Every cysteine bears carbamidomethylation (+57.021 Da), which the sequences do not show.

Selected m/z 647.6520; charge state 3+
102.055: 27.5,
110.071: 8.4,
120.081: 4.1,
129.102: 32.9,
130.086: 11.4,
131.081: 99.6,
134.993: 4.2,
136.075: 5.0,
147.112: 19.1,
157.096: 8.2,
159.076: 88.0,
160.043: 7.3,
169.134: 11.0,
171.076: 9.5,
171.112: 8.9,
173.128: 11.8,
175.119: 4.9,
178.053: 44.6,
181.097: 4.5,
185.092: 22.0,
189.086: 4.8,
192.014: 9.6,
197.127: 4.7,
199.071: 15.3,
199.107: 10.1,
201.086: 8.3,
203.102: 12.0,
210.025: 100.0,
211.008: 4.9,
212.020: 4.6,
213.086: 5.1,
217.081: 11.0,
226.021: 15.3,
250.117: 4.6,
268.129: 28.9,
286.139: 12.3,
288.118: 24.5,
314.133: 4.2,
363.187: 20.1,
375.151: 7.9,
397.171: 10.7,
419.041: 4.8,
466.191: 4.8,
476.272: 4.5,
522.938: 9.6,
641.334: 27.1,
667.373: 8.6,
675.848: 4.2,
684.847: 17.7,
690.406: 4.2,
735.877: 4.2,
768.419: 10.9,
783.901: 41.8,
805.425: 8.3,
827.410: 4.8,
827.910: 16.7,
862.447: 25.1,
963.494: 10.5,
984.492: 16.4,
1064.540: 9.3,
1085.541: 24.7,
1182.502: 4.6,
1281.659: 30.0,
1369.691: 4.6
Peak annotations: 131.081 a2, 159.076 b2, 783.901 y15^2, 129.102 y1-H2O, 1281.659 y12, 268.129 SPT-H2O internal, 102.055 imm. E, 641.334 y12^2, 1085.541 y10, 288.118 b3, 185.092 SP internal, 147.112 y1, 684.847 y13^2, 984.492 y9, 199.071 ES-H2O internal, 286.139 SPT internal, 130.086 y1-NH3, 217.081 ES internal, 169.134 PV-CO internal, 768.419 y7, 199.107 PT internal, 171.076 TS-H2O internal, 171.112 PT-CO internal, 667.373 y6, 201.086 AE internal, 157.096 SP-CO internal, 375.151 b4, 189.086 TS internal, 827.410 y16^2, 197.127 PV internal, 181.097 PT-H2O internal, 675.848 y13-H2O^2, 314.133 ESP internal, 120.081 imm. F
Best hit: SAESPTSPVTSETGSTFKK (prob. 99%)
Modified residues: none
Elemental formula: C82H133N21O33
Calculated mass: 1939.9375 Da
Error: -1.7 ppm
Backbone bonds with an ion: 10 of 18
Residues the ladder does not order: S1-A2, P5-T6, P8-V9, S11-E12, G14-K18

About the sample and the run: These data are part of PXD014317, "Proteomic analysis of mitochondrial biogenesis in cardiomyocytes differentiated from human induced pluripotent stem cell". Species in the dataset: Homo sapiens and Mus musculus. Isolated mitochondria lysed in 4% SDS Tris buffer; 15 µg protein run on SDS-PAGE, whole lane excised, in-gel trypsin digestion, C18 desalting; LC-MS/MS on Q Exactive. Conditions of this sample: material: iPSC-derived cardiomyocytes; time: day 13 of differentiation; extract: mitochondria-enriched protein extract. Digest: trypsin. Data acquired on Q Exactive.